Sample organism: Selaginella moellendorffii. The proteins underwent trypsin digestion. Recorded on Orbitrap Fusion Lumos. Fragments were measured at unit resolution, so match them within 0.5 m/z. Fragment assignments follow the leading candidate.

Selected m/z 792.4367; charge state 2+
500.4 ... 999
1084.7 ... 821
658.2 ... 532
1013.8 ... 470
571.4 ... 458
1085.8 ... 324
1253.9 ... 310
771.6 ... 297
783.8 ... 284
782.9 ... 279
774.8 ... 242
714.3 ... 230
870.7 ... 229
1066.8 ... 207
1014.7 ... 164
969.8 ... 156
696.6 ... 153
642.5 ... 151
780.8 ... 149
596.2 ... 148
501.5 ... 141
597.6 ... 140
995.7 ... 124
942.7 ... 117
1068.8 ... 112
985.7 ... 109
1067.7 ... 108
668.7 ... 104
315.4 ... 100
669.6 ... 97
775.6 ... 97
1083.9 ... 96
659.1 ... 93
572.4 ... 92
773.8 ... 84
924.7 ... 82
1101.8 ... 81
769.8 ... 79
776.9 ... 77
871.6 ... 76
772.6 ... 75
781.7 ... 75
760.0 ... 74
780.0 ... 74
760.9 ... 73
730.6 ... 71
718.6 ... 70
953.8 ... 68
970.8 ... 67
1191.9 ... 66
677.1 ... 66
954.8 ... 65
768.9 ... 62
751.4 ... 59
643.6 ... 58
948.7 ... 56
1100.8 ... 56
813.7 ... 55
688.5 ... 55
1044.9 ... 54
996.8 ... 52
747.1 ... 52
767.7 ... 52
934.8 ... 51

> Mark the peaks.
y4 (500.4), y5 +A (571.4), y6 +A (642.5), y7 +E (771.6), y8 +V (870.7), y9 +V (969.8), y10 +V (1068.8), b8 (813.7), b9 +E (942.7), b10 +A (1013.8), b11 +A (1084.7), b6-H2O (597.6), b7-H2O (696.6), b9-H2O (924.7), b10-H2O (995.7), b11-H2O (1066.8), a10 (985.7), parent-H2O(2+) (783.8), y4+i (501.5), y5+i (572.4), y6+i (643.6), y7+i (772.6), y8+i (871.6), y9+i (970.8), b10-H2O+i (996.8), b10+i (1014.7), b11-H2O+i (1067.7), b11+i (1085.8)

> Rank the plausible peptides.
  SVTDIVVVEAAPLDR (prob. 0.99)

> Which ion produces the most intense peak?
The identity of the m/z 500.4 peak is y4: the last 4 residues (PLDR), charge 1+.

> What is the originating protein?
ATP synthase F1 complex delta/epsilon subunit N-terminal domain-containing protein (SELMODRAFT_166842, D8R026), residues 154 to 168.

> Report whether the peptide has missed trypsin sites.
Zero.